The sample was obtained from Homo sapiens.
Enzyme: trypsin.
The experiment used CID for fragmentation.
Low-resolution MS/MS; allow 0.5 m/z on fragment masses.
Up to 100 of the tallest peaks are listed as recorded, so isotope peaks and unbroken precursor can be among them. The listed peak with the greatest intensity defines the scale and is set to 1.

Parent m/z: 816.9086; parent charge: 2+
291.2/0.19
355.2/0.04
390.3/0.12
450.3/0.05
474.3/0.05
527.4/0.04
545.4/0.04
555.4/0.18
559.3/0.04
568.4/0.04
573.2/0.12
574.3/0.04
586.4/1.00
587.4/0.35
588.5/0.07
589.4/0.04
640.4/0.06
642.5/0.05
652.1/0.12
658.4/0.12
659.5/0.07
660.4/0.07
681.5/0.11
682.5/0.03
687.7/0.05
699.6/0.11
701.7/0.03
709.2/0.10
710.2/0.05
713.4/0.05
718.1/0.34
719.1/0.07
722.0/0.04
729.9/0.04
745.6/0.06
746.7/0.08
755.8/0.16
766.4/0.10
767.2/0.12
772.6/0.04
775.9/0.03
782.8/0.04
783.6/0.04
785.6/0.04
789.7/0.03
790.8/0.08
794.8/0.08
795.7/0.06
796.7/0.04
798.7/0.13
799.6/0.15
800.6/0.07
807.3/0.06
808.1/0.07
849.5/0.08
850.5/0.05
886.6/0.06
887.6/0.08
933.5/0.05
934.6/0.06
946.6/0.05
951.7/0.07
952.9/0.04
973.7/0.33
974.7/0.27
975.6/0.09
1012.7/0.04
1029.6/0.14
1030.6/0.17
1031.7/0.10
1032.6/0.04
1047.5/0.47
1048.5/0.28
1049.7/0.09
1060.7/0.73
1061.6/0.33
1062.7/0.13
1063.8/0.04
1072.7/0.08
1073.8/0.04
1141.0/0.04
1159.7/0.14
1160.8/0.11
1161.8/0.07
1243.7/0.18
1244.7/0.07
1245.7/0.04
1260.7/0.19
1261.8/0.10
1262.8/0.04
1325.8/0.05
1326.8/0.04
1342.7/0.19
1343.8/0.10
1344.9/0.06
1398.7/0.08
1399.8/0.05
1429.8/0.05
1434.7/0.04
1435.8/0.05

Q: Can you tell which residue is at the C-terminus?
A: K (lysine).

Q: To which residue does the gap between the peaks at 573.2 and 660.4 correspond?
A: The spacing comes out at 87.2. That corresponds to serine (S), residue mass 87.0.

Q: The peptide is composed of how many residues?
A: 15 residues long.

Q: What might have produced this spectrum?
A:
1. TPC(+71.04)TVSC(+57.02)NIPVVSGK, 90%

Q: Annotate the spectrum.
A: 586.4 y6, 1060.7 y10, 1047.5 b9, 587.4 y6+i, 718.1 y13^2, 1061.6 y10+i, 973.7 y9, 1048.5 b9+i, 1342.7 b12, 1260.7 y12, 291.2 y3, 1243.7 b11, 555.4 b5-18, 1030.6 b9-17, 1159.7 y11, 390.3 y4, 573.2 b5, 1160.8 y11+i, 681.5 y7-18, 699.6 y7, 766.4 y14^2, 1261.8 y12+i, 1343.8 b12+i, 1031.7 b9-17+i, 660.4 b6, 1244.7 b11+i, 1429.8 b13, 474.3 b4, 1434.7 y13, 574.3 b5+i, 545.4 a5, 355.2 b3-18, 568.4 y6-18

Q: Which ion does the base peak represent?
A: For m/z 586.4, the assignment is y6: the last 6 residues (PVVSGK), charge 1+.